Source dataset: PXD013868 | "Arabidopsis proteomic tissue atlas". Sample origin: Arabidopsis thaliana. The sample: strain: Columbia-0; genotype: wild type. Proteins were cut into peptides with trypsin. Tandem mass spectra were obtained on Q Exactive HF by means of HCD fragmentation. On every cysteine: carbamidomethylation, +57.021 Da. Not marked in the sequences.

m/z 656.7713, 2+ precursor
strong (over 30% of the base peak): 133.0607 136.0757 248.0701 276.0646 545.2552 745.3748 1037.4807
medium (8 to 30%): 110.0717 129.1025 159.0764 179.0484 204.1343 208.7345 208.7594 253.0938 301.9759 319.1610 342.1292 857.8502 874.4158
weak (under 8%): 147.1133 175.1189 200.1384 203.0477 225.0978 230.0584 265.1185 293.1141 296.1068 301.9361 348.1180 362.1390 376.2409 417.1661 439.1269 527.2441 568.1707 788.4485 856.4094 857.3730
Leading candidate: N(deam)CYESLPEDGK - almost certain, 99%
Mods: deamidation on N1; Molecular formula: C54H81N13O23S; Bonds covered: 7 of 10; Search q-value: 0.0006; Neutral mass: 1311.528 Da; Residues whose order the peaks leave open: N1-C2, S5-L6, P7-E8
Peak annotations: 129.1025 is y1-H2O, 136.0757 is immonium Y, 147.1133 is y1, 204.1343 is y2, 248.0701 is a2, 265.1185 is internal YE-CO, 276.0646 is b2, 293.1141 is internal YE, 319.1610 is y3, 342.1292 is internal PED, 439.1269 is b3, 527.2441 is y5-H2O, 545.2552 is y5, 568.1707 is b4, 745.3748 is y7, 856.4094 is y8-H2O, 874.4158 is y8, 1037.4807 is y9